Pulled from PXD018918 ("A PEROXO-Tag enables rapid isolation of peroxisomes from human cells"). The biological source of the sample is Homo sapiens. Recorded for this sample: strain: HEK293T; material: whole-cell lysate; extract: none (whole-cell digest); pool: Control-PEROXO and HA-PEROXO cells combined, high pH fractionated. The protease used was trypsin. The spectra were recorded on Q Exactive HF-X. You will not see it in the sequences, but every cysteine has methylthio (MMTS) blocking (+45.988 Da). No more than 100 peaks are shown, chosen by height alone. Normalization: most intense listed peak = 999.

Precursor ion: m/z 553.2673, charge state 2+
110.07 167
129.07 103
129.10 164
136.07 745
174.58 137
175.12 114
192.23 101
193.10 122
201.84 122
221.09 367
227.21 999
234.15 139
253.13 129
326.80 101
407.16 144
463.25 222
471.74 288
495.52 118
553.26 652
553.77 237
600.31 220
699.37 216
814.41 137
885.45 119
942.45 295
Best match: YGADVHTQSK
Probability: 99%
Modifications: none; Formula: C47H72N14O17; Calculated mass: 1104.5200 Da; Mass error: +0.1 ppm; Intensity explained: 56%; Bond coverage: 7 of 9; Protein: GA-binding protein subunit beta-1 (GABPB1, Q06547); Measured neutral mass: 1104.520 Da
Fragment annotation: Imm-H (110.07) | int GA (129.07) | y1-H2O (129.10) | Imm-Y (136.07) | a2 (193.10) | b2 (221.09) | y2 (234.15) | b4 (407.16) | y4 (463.25) | y9^2+ (471.74) | y5 (600.31) | y6 (699.37) | y7 (814.41) | y8 (885.45) | y9 (942.45)